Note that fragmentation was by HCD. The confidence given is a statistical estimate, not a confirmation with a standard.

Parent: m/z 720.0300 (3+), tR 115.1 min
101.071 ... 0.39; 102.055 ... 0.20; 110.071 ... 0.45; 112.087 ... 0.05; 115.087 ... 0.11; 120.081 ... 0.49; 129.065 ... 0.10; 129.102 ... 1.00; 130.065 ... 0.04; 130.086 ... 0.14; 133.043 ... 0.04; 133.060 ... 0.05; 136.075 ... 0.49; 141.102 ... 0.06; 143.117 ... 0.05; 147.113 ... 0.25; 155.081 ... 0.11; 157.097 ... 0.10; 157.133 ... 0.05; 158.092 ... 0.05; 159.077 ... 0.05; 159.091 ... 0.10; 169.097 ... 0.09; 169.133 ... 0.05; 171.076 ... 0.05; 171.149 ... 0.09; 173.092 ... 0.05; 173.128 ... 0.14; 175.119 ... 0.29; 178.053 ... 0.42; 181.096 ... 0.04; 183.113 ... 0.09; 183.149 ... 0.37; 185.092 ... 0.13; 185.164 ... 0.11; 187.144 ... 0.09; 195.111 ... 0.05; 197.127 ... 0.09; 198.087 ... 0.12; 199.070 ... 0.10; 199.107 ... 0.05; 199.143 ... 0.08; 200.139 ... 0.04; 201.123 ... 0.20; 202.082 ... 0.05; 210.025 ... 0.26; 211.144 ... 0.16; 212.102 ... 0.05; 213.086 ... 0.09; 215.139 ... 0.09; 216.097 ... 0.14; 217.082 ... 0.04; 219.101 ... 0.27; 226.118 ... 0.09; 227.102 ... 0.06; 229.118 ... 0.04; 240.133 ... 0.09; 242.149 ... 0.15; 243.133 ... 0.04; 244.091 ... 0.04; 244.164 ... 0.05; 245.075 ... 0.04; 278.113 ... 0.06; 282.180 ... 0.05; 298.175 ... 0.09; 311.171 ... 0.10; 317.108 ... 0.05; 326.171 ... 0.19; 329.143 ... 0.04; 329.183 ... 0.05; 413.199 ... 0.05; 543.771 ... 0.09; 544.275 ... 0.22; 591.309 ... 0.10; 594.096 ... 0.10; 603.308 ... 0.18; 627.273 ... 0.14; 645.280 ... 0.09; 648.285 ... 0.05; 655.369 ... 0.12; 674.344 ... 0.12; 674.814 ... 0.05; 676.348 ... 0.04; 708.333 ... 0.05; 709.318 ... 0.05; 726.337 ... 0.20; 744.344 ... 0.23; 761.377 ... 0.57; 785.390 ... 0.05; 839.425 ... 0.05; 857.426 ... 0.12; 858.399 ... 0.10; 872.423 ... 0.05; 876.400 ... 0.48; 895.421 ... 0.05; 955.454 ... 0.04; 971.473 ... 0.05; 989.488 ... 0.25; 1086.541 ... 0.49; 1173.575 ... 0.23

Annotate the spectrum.
101.071 is Q immonium, 102.055 is a1, 112.087 is R-NH3 immonium, 173.092 is a2, 243.133 is y2-H2O, 298.175 is internal SPL, 311.171 is b3-H2O, 317.108 is internal NSD, 326.171 is internal PLD, 329.183 is b3, 413.199 is internal SPLD, 543.771 is y10 2+, 603.308 is y5, 627.273 is b6-H2O, 645.280 is b6, 674.344 is y6, 726.337 is b7-H2O, 744.344 is b7, 761.377 is y7, 839.425 is b8-H2O, 857.426 is b8, 858.399 is y8-H2O, 876.400 is y8, 971.473 is y9-H2O, 989.488 is y9, 1086.541 is y10, 1173.575 is y11

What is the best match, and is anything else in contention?
EAKNSDVLQSPLDSAARDEL
Chance of being right: 0.99
Competing matches: nothing close

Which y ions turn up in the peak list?
y5, y6, y7, y8, y9, y10 and y11.